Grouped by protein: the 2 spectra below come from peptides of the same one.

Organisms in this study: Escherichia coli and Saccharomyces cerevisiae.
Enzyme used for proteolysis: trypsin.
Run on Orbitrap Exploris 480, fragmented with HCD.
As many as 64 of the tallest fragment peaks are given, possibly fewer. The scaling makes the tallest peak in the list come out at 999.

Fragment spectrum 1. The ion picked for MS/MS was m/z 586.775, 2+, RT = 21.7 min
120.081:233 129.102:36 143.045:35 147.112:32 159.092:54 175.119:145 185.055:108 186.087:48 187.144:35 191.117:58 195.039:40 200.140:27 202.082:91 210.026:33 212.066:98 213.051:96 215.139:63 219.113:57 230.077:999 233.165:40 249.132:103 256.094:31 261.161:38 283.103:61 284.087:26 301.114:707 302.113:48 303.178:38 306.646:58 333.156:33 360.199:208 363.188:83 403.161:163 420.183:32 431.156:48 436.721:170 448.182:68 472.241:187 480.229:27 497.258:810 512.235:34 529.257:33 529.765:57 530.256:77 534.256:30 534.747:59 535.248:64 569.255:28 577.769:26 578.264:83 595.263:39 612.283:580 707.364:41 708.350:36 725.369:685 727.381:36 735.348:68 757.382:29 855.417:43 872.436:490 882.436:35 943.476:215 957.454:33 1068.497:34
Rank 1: DNAFLDHGQR
Conf.: high
Fragment ions: 175.119 y1 | 303.178 y2 | 360.199 y3 | 497.258 y4 | 612.283 y5 | 306.646 y5²⁺ | 725.369 y6 | 363.188 y6²⁺ | 872.436 y7 | 436.721 y7²⁺ | 943.476 y8 | 472.241 y8²⁺ | 529.257 y9²⁺ | 230.077 b2 | 301.114 b3 | 448.182 b4 | 480.229 y4-NH3 | 595.263 y5-NH3 | 707.364 y6-H2O | 855.417 y7-NH3 | 212.066 b2-H2O | 213.051 b2-NH3 | 283.103 b3-H2O | 284.087 b3-NH3 | 431.156 b4-NH3 | 202.082 a2 | 577.769 precursor-H2O²⁺ | 578.264 precursor-NH3²⁺ | 186.087 internal NA | 191.117 internal AF-CO | 219.113 internal AF | 233.165 internal FL-CO | 261.161 internal FL | 333.156 internal NAF | 120.081 immonium F

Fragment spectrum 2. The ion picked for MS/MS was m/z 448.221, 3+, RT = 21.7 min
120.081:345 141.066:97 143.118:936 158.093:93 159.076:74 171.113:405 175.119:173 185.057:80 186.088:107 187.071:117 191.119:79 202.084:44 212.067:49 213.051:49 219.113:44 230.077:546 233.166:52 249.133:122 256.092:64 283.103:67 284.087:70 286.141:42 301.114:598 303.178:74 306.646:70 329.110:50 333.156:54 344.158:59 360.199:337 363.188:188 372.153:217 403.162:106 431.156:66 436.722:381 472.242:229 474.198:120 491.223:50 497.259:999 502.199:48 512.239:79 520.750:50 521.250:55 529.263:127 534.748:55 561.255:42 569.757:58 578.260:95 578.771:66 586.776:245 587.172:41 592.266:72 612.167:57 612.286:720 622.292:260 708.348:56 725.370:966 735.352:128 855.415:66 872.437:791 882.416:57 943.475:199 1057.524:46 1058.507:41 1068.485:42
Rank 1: VADNAFLDHGQR
Conf.: high
Fragment ions: 175.119 y1 | 303.178 y2 | 360.199 y3 | 497.259 y4 | 249.133 y4²⁺ | 612.286 y5 | 306.646 y5²⁺ | 725.370 y6 | 363.188 y6²⁺ | 872.437 y7 | 436.722 y7²⁺ | 943.475 y8 | 472.242 y8²⁺ | 1057.524 y9 | 529.263 y9²⁺ | 586.776 y10²⁺ | 622.292 y11²⁺ | 171.113 b2 | 286.141 b3 | 158.093 y1-NH3 | 708.348 y6-NH3 | 855.415 y7-NH3 | 578.260 y10-NH3²⁺ | 143.118 a2 | 159.076 internal AD-CO | 186.088 internal NA | 187.071 internal AD | 191.119 internal AF-CO | 202.084 internal DN-CO | 219.113 internal AF | 230.077 internal DN | 301.114 internal ADN | 333.156 internal NAF | 372.153 internal ADNA | 120.081 immonium F

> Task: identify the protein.
Peptidyl-prolyl cis-trans isomerase A (ppiA, P0AFL5, Escherichia coli).

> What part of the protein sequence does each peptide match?
VADNAFLDHGQR (131-142), DNAFLDHGQR (133-142).

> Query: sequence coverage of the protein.
Of the 190 residues in the protein, the peptides cover 12, or 6%.